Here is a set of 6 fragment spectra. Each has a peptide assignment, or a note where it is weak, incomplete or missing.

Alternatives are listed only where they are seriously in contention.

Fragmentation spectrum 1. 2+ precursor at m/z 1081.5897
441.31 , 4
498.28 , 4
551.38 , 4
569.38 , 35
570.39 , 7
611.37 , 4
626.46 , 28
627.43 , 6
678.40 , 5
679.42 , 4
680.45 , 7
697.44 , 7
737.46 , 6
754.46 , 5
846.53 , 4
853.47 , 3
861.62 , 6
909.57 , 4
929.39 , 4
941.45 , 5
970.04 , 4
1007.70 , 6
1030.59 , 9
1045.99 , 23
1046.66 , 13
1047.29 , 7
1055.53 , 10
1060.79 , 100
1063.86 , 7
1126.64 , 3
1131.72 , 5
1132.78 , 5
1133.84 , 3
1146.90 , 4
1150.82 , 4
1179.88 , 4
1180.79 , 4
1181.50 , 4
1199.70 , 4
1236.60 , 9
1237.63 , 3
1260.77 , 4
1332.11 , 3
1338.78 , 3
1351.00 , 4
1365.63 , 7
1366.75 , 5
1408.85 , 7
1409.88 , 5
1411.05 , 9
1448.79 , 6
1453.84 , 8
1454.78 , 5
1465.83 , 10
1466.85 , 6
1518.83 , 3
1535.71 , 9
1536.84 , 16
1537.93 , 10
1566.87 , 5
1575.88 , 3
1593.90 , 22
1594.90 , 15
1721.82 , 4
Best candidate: QILQILDQDE(cam)LVQPPLDK
Estimated confidence: speculative
Other possibilities: QILQILDQD(cam)ELVQPPLDK, speculative
Precursor neutral mass: 2161.165 Da
Assignments for the first candidate:
441.31 , 4 ?
498.28 , 4 ?
551.38 , 4 y5-H2O
569.38 , 35 y5
570.39 , 7 y5 isotope
611.37 , 4 ?
626.46 , 28 ?
627.43 , 6 ?
678.40 , 5 ?
679.42 , 4 ?
680.45 , 7 y6-NH3
697.44 , 7 y6
737.46 , 6 ?
754.46 , 5 ?
846.53 , 4 ?
853.47 , 3 ?
861.62 , 6 ?
909.57 , 4 y8
929.39 , 4 ?
941.45 , 5 ?
970.04 , 4 ?
1007.70 , 6 ?
1030.59 , 9 ?
1045.99 , 23 ?
1046.66 , 13 ?
1047.29 , 7 ?
1055.53 , 10 ?
1060.79 , 100 ?
1063.86 , 7 ?
1126.64 , 3 ?
1131.72 , 5 ?
1132.78 , 5 ?
1133.84 , 3 ?
1146.90 , 4 ?
1150.82 , 4 ?
1179.88 , 4 ?
1180.79 , 4 ?
1181.50 , 4 ?
1199.70 , 4 ?
1236.60 , 9 b10-NH3
1237.63 , 3 b10-NH3 isotope
1260.77 , 4 ?
1332.11 , 3 ?
1338.78 , 3 ?
1351.00 , 4 ?
1365.63 , 7 ?
1366.75 , 5 b11
1408.85 , 7 ?
1409.88 , 5 ?
1411.05 , 9 ?
1448.79 , 6 b12-NH3
1453.84 , 8 y12
1454.78 , 5 y12 isotope
1465.83 , 10 b12
1466.85 , 6 b12 isotope
1518.83 , 3 ?
1535.71 , 9 ?
1536.84 , 16 ?
1537.93 , 10 ?
1566.87 , 5 y13
1575.88 , 3 b13-H2O
1593.90 , 22 b13
1594.90 , 15 b13 isotope
1721.82 , 4 ?

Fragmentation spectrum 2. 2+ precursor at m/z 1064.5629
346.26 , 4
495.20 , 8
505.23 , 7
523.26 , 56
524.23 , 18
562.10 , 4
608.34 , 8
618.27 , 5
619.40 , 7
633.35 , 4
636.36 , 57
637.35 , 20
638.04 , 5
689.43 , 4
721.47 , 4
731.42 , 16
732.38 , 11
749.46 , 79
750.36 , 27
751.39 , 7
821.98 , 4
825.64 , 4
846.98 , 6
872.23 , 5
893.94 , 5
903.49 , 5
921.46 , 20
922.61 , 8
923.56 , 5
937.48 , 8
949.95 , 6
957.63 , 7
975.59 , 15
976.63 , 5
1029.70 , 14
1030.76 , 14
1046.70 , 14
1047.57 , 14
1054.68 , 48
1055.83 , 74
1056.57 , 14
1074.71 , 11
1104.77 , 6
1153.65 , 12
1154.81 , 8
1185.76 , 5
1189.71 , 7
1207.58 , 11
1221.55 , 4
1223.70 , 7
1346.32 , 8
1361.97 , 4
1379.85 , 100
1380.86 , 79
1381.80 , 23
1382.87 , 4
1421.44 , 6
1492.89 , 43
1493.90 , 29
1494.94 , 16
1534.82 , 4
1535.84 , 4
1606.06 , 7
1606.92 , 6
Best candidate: (fo)-TQQHILPEVPPVENFPVR
Estimated confidence: speculative
Precursor neutral mass: 2127.111 Da
Assignments:
346.26 , 4 ?
495.20 , 8 a4
505.23 , 7 b4-H2O
523.26 , 56 b4
524.23 , 18 b4 isotope
562.10 , 4 ?
608.34 , 8 a5
618.27 , 5 b5-H2O
619.40 , 7 b5-NH3
633.35 , 4 ?
636.36 , 57 b5
637.35 , 20 b5 isotope
638.04 , 5 ?
689.43 , 4 ?
721.47 , 4 a6
731.42 , 16 b6-H2O
732.38 , 11 ?
749.46 , 79 b6
750.36 , 27 b6 isotope
751.39 , 7 ?
821.98 , 4 ?
825.64 , 4 ?
846.98 , 6 ?
872.23 , 5 y15 2+
893.94 , 5 ?
903.49 , 5 ?
921.46 , 20 ?
922.61 , 8 ?
923.56 , 5 ?
937.48 , 8 ?
949.95 , 6 ?
957.63 , 7 ?
975.59 , 15 b8
976.63 , 5 b8 isotope
1029.70 , 14 ?
1030.76 , 14 ?
1046.70 , 14 a9
1047.57 , 14 ?
1054.68 , 48 y9
1055.83 , 74 precursor-H2O 2+
1056.57 , 14 b9-H2O
1074.71 , 11 b9
1104.77 , 6 ?
1153.65 , 12 y10 or b10-H2O
1154.81 , 8 ?
1185.76 , 5 ?
1189.71 , 7 ?
1207.58 , 11 ?
1221.55 , 4 ?
1223.70 , 7 ?
1346.32 , 8 ?
1361.97 , 4 ?
1379.85 , 100 y12
1380.86 , 79 y12 isotope
1381.80 , 23 ?
1382.87 , 4 ?
1421.44 , 6 ?
1492.89 , 43 y13
1493.90 , 29 y13 isotope
1494.94 , 16 ?
1534.82 , 4 ?
1535.84 , 4 ?
1606.06 , 7 y14
1606.92 , 6 y14 isotope

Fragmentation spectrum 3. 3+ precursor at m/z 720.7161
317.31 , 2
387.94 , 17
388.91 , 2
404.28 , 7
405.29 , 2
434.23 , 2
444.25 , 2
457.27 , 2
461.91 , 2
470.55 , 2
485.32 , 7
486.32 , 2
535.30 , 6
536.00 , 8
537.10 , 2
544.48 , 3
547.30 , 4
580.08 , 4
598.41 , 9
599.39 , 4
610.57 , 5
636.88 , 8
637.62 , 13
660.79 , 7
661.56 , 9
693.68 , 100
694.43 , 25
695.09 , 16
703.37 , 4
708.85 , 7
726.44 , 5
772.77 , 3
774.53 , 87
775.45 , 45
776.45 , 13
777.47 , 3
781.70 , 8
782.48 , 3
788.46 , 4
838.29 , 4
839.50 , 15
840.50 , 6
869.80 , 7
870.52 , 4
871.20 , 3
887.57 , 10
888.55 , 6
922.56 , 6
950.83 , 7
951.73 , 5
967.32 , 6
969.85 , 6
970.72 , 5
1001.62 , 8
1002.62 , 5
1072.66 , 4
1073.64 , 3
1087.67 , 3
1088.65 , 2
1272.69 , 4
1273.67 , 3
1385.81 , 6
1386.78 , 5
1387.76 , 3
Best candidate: IQGWLGALTM(ox)ANLPSWSLGK isolated at M+1
Estimated confidence: firm
Calculated mass: 2158.1245 Da
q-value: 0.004
Organism: Saccharomyces cerevisiae
Precursor neutral mass: 2159.126 Da (M+1 peak)
Assignments:
317.31 , 2 y3
387.94 , 17 y7 2+
388.91 , 2 ?
404.28 , 7 y4
405.29 , 2 y4 isotope
434.23 , 2 ?
444.25 , 2 ?
457.27 , 2 a4
461.91 , 2 ?
470.55 , 2 ?
485.32 , 7 b4
486.32 , 2 b4 isotope
535.30 , 6 b10-H2O 2+
536.00 , 8 ?
537.10 , 2 ?
544.48 , 3 b10 2+
547.30 , 4 ?
580.08 , 4 ?
598.41 , 9 b5
599.39 , 4 b5 isotope
610.57 , 5 y11 2+
636.88 , 8 b12 2+
637.62 , 13 ?
660.79 , 7 ?
661.56 , 9 ?
693.68 , 100 b13 2+
694.43 , 25 ?
695.09 , 16 ?
703.37 , 4 ?
708.85 , 7 ?
726.44 , 5 b7
772.77 , 3 ?
774.53 , 87 y7
775.45 , 45 y7 isotope
776.45 , 13 ?
777.47 , 3 ?
781.70 , 8 y15 2+
782.48 , 3 ?
788.46 , 4 ?
838.29 , 4 ?
839.50 , 15 b8
840.50 , 6 b8 isotope
869.80 , 7 ?
870.52 , 4 y8-NH3
871.20 , 3 ?
887.57 , 10 y8
888.55 , 6 y8 isotope
922.56 , 6 ?
950.83 , 7 ?
951.73 , 5 ?
967.32 , 6 ?
969.85 , 6 ?
970.72 , 5 ?
1001.62 , 8 y9
1002.62 , 5 y9 isotope
1072.66 , 4 y10
1073.64 , 3 y10 isotope
1087.67 , 3 b10
1088.65 , 2 b10 isotope
1272.69 , 4 b12
1273.67 , 3 b12 isotope
1385.81 , 6 b13
1386.78 , 5 b13 isotope
1387.76 , 3 ?

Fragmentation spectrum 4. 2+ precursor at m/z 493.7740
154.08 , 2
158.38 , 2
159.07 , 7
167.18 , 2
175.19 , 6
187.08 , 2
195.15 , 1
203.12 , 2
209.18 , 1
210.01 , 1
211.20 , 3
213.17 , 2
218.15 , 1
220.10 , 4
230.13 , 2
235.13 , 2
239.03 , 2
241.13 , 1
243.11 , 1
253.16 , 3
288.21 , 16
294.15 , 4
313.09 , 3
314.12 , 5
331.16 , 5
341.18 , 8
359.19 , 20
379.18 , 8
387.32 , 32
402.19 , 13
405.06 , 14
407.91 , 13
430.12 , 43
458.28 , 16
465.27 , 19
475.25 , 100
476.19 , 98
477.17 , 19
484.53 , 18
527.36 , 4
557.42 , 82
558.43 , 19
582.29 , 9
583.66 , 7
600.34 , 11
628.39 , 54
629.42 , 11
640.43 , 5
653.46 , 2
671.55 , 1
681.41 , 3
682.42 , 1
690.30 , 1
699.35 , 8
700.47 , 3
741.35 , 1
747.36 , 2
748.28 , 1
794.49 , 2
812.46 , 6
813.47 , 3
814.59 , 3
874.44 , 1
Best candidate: N(deam)GWAGLVLR
Estimated confidence: firm
Calculated mass: 985.5345 Da
Organism: Saccharomyces cerevisiae
Precursor neutral mass: 985.533 Da
Assignments:
154.08 , 2 ?
158.38 , 2 ?
159.07 , 7 imm W
167.18 , 2 ?
175.19 , 6 y1
187.08 , 2 ?
195.15 , 1 ?
203.12 , 2 ?
209.18 , 1 ?
210.01 , 1 ?
211.20 , 3 ?
213.17 , 2 ?
218.15 , 1 ?
220.10 , 4 ?
230.13 , 2 ?
235.13 , 2 ?
239.03 , 2 ?
241.13 , 1 ?
243.11 , 1 ?
253.16 , 3 ?
288.21 , 16 y2
294.15 , 4 ?
313.09 , 3 ?
314.12 , 5 ?
331.16 , 5 a3
341.18 , 8 b3-H2O
359.19 , 20 b3
379.18 , 8 ?
387.32 , 32 y3
402.19 , 13 a4
405.06 , 14 ?
407.91 , 13 y7 2+
430.12 , 43 b4
458.28 , 16 ?
465.27 , 19 ?
475.25 , 100 ?
476.19 , 98 ?
477.17 , 19 ?
484.53 , 18 ?
527.36 , 4 ?
557.42 , 82 y5
558.43 , 19 y5 isotope
582.29 , 9 b6-H2O
583.66 , 7 ?
600.34 , 11 b6
628.39 , 54 y6
629.42 , 11 y6 isotope
640.43 , 5 ?
653.46 , 2 ?
671.55 , 1 ?
681.41 , 3 b7-H2O
682.42 , 1 ?
690.30 , 1 ?
699.35 , 8 b7
700.47 , 3 b7 isotope
741.35 , 1 ?
747.36 , 2 ?
748.28 , 1 ?
794.49 , 2 ?
812.46 , 6 b8
813.47 , 3 b8 isotope
814.59 , 3 ?
874.44 , 1 ?

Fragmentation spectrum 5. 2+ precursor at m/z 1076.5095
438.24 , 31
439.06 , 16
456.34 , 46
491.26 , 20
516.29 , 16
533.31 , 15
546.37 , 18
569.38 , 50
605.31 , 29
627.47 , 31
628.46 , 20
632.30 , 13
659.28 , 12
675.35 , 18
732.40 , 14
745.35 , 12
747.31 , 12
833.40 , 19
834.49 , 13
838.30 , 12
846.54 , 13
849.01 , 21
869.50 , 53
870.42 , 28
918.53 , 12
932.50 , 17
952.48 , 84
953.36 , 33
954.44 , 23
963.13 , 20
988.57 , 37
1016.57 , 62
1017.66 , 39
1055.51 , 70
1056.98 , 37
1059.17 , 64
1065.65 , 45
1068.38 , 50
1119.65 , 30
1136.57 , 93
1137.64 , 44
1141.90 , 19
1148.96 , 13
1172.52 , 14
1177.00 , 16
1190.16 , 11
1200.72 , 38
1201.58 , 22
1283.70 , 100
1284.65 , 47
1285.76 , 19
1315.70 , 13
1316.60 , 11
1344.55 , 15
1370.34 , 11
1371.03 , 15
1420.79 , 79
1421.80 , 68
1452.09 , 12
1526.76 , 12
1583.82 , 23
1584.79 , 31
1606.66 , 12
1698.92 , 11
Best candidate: (fo)-QALDLYHFALNYENEAGR
Estimated confidence: good
Calculated mass: 2151.0021 Da
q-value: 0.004
Organism: Saccharomyces cerevisiae
Precursor neutral mass: 2151.004 Da
Assignments:
438.24 , 31 b4-H2O
439.06 , 16 ?
456.34 , 46 b4
491.26 , 20 ?
516.29 , 16 ?
533.31 , 15 y9 2+
546.37 , 18 y5
569.38 , 50 b5
605.31 , 29 ?
627.47 , 31 ?
628.46 , 20 ?
632.30 , 13 ?
659.28 , 12 ?
675.35 , 18 y6
732.40 , 14 b6
745.35 , 12 ?
747.31 , 12 ?
833.40 , 19 ?
834.49 , 13 ?
838.30 , 12 ?
846.54 , 13 ?
849.01 , 21 y14 2+
869.50 , 53 b7
870.42 , 28 b7 isotope
918.53 , 12 ?
932.50 , 17 ?
952.48 , 84 y8
953.36 , 33 y8 isotope
954.44 , 23 ?
963.13 , 20 y16 2+
988.57 , 37 a8
1016.57 , 62 b8
1017.66 , 39 b8 isotope
1055.51 , 70 ?
1056.98 , 37 ?
1059.17 , 64 ?
1065.65 , 45 y9
1068.38 , 50 ?
1119.65 , 30 ?
1136.57 , 93 y10
1137.64 , 44 y10 isotope
1141.90 , 19 ?
1148.96 , 13 ?
1172.52 , 14 ?
1177.00 , 16 ?
1190.16 , 11 ?
1200.72 , 38 b10
1201.58 , 22 b10 isotope
1283.70 , 100 y11
1284.65 , 47 y11 isotope
1285.76 , 19 ?
1315.70 , 13 ?
1316.60 , 11 ?
1344.55 , 15 ?
1370.34 , 11 ?
1371.03 , 15 ?
1420.79 , 79 y12
1421.80 , 68 y12 isotope
1452.09 , 12 ?
1526.76 , 12 ?
1583.82 , 23 y13
1584.79 , 31 ?
1606.66 , 12 ?
1698.92 , 11 ?

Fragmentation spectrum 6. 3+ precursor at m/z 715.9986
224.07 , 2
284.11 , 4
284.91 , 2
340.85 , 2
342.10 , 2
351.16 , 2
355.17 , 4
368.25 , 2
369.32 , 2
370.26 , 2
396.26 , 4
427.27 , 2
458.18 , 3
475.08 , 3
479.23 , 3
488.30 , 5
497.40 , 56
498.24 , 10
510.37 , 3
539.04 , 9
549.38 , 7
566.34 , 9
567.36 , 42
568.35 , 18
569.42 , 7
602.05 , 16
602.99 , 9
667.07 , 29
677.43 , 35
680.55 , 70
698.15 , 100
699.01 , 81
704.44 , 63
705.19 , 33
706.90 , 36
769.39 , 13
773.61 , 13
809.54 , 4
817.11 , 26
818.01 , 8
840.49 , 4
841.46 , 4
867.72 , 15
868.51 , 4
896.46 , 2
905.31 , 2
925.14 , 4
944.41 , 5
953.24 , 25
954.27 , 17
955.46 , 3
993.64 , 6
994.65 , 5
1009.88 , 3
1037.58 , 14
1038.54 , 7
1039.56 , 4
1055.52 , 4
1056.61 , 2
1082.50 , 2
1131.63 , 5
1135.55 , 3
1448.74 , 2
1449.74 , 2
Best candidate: QLGNTSSVANT(ph)PSEIPDAHK
Estimated confidence: firm
Calculated mass: 2144.9739 Da
Organism: Saccharomyces cerevisiae
Precursor neutral mass: 2144.974 Da
Assignments:
224.07 , 2 ?
284.11 , 4 ?
284.91 , 2 ?
340.85 , 2 ?
342.10 , 2 ?
351.16 , 2 ?
355.17 , 4 y3
368.25 , 2 ?
369.32 , 2 ?
370.26 , 2 ?
396.26 , 4 ?
427.27 , 2 ?
458.18 , 3 ?
475.08 , 3 ?
479.23 , 3 ?
488.30 , 5 ?
497.40 , 56 y9 2+
498.24 , 10 ?
510.37 , 3 ?
539.04 , 9 y10-H3PO4 2+ or y15-H2O 3+
549.38 , 7 y5-H2O
566.34 , 9 ?
567.36 , 42 y5
568.35 , 18 y5 isotope
569.42 , 7 ?
602.05 , 16 ?
602.99 , 9 ?
667.07 , 29 ?
677.43 , 35 ?
680.55 , 70 y12 2+ or y6
698.15 , 100 ?
699.01 , 81 ?
704.44 , 63 ?
705.19 , 33 ?
706.90 , 36 ?
769.39 , 13 b8-H2O
773.61 , 13 y14 2+
809.54 , 4 y7
817.11 , 26 y15 2+
818.01 , 8 ?
840.49 , 4 b9-H2O
841.46 , 4 ?
867.72 , 15 y16 2+
868.51 , 4 ?
896.46 , 2 ?
905.31 , 2 ?
925.14 , 4 ?
944.41 , 5 ?
953.24 , 25 y18 2+
954.27 , 17 ?
955.46 , 3 ?
993.64 , 6 y9
994.65 , 5 ?
1009.88 , 3 ?
1037.58 , 14 ?
1038.54 , 7 ?
1039.56 , 4 ?
1055.52 , 4 b11-H3PO4
1056.61 , 2 b11-H3PO4 isotope
1082.50 , 2 ?
1131.63 , 5 ?
1135.55 , 3 b11-H2O
1448.74 , 2 ?
1449.74 , 2 ?

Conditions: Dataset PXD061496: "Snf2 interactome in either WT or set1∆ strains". The biological source of the sample is Saccharomyces cerevisiae. The study asks whether the histone H3K4 methyltransferase complex SET1C/COMPASS interacts with and methylates the SWI/SNF remodeler subunit Snf2 in vivo. GFP-tagged Snf2 was affinity-purified with GFP nanobodies from wild-type and set1 deletion yeast strains (three biological replicates each, plus untagged controls), and co-purifying proteins and modifications were identified by LC-MS/MS. enzyme=trypsin. What were the spectra measured on? Orbitrap Fusion. Fragment m/z values are accurate only to about 0.5.